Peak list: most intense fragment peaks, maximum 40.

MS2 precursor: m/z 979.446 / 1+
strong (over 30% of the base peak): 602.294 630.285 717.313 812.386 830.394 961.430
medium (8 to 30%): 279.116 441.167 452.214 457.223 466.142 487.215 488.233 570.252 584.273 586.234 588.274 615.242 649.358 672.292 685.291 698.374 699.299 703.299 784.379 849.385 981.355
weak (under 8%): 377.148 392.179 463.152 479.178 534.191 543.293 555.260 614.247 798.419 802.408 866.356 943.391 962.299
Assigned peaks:
487.215	y4
588.274	y5
703.299	y6
866.356	y7
392.179	b3
630.285	b5
717.313	b6
830.394	b7
570.252	y5-18
685.291	y6-18
699.299	b6-18
812.386	b7-18
602.294	a5
802.408	a7
961.430	precursor-18
441.167	int. DTHS
Possible peptides:
#1 IYDTHSLM	99%
PTMs: none | Elemental formula: C43H66N10O14S | Calculated mass: 978.4481 Da | Share of listed intensity explained: 63% | Residues the ladder does not order: none

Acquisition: Taxon: Homo sapiens. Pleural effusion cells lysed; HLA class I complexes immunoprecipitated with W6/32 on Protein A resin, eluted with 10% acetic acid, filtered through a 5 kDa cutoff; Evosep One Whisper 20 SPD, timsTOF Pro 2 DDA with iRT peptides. Conditions of this sample: material: pleural effusion cells; clinical group: epithelioid malignant pleural mesothelioma; extract: HLA class I peptides (W6/32 immunoprecipitation). Digestion: none; peptides measured without protease treatment. Spectrometer: Bruker Daltonics timsTOF series.